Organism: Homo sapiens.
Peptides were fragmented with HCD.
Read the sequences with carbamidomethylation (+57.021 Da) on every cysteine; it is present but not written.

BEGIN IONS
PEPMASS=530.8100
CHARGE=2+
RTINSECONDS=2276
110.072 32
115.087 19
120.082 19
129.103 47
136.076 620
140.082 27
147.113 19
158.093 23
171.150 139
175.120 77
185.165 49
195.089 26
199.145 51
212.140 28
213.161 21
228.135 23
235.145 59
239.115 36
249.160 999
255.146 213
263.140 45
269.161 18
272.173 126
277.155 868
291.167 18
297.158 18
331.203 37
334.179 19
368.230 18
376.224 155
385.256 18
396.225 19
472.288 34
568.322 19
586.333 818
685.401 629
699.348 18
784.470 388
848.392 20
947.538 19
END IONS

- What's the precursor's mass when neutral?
  Using (m/z − 1.00728) × 2, the mass is 1059.605 Da.

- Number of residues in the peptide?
  Length: 10 residues.

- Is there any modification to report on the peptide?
  Nope.

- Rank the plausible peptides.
    LYVVGGSIPR (prob. 99%)

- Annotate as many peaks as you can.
  249.160 = a2, 277.155 = b2, 586.333 = y6, 685.401 = y7, 136.076 = imm. Y, 784.470 = y8, 255.146 = y2-NH3, 376.224 = b3, 171.150 = int(VV-CO), 272.173 = y2, 175.120 = y1, 235.145 = int(YV-CO), 199.145 = int(VV), 263.140 = int(YV), 472.288 = y4, 158.093 = y1-NH3, 568.322 = y6-H2O, 947.538 = y9, 385.256 = y3, 368.230 = y3-NH3

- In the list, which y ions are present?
  y1, y2, y3, y4, y6, y7, y8 and y9.